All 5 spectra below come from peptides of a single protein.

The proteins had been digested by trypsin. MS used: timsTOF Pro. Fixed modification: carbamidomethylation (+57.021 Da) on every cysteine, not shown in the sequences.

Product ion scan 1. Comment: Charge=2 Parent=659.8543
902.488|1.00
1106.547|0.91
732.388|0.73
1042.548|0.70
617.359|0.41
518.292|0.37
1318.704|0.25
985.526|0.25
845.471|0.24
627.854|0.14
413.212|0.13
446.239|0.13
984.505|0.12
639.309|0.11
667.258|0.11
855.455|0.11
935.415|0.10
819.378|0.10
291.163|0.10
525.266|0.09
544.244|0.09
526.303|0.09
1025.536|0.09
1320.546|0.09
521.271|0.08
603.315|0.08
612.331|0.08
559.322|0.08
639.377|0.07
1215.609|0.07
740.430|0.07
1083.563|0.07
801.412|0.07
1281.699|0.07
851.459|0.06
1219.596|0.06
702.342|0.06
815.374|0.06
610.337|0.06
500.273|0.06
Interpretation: LVGM[+15.9949]GIDVNLSGK
Probability correct: 99%
Peak labels: {"902.488": "y9", "1106.547": "y11", "732.388": "y7", "1042.548": "y11-CH4SO", "617.359": "y6", "518.292": "y5", "1318.704": "p", "985.526": "y10-CH4SO", "845.471": "y8", "627.854": "p-CH4SO^2+", "291.163": "y3", "525.266": "y10^2+", "603.315": "y12^2+", "801.412": "b8", "851.459": "b9-CH4SO", "702.342": "b7", "500.273": "y5-H2O"}

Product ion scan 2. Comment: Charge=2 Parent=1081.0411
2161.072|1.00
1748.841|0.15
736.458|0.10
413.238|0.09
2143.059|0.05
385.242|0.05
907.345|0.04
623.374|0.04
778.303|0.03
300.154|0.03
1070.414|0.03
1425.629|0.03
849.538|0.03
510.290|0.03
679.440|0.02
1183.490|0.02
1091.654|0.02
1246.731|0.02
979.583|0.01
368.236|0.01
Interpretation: IGEIPIIIELYEDEEEEK
Probability correct: 99%
Peak labels: {"2161.072": "p", "1748.841": "y14", "736.458": "b7", "413.238": "b4", "385.242": "a4", "907.345": "y7", "623.374": "b6", "778.303": "y6", "300.154": "b3", "1070.414": "y8", "1425.629": "y11", "849.538": "b8", "510.290": "b5", "679.440": "internal-PIIIEL", "1183.490": "y9", "1091.654": "b10"}

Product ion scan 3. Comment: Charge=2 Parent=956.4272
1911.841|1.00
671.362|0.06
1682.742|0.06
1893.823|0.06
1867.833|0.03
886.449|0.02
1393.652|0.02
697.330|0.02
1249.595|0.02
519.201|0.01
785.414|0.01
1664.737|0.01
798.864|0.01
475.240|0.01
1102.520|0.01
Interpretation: TQSSDGSFTDTNPVYHR
Probability correct: 99%
Peak labels: {"1911.841": "p", "671.362": "y5", "1682.742": "y15", "886.449": "y7", "1393.652": "y12", "697.330": "y12^2+", "1249.595": "y10", "519.201": "b5", "785.414": "y6", "1664.737": "y15-H2O", "475.240": "y3", "1102.520": "y9"}

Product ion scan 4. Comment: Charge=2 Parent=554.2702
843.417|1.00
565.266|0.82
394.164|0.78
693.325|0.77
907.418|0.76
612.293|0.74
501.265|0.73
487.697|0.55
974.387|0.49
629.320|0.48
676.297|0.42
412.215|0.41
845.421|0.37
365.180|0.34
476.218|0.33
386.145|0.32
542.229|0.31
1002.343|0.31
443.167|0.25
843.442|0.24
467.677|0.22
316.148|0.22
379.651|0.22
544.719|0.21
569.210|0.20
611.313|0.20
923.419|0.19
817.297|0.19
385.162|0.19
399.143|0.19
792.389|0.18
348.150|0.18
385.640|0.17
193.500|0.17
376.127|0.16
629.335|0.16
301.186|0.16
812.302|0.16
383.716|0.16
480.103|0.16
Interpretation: SIDVQAEM[+15.9949]AK
Probability correct: 99%
Peak labels: {"843.417": "y8-CH4SO", "565.266": "y5", "693.325": "y6", "907.418": "y8", "501.265": "y5-CH4SO", "629.320": "y6-CH4SO", "676.297": "y6-NH3", "365.180": "y3", "476.218": "y4-H2O", "316.148": "b3", "792.389": "y7", "301.186": "y3-CH4SO"}

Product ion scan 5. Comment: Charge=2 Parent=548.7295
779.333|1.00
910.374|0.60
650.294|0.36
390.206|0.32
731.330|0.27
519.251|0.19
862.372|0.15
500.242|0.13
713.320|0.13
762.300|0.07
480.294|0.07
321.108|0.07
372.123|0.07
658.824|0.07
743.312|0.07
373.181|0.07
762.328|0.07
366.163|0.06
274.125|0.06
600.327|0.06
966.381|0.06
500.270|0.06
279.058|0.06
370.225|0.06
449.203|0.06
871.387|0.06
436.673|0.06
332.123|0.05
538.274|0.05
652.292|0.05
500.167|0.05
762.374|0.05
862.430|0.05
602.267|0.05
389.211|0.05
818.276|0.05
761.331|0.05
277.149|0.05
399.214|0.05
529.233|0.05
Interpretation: WMEMEAGSR
Probability correct: 99%
Peak labels: {"779.333": "y7", "910.374": "y8", "650.294": "y6", "390.206": "y4", "519.251": "y5", "762.300": "y7-NH3", "373.181": "y4-NH3"}

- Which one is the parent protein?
  Complement C4-B isoform X1 (c4b, A0A6P6R371, Carassius auratus).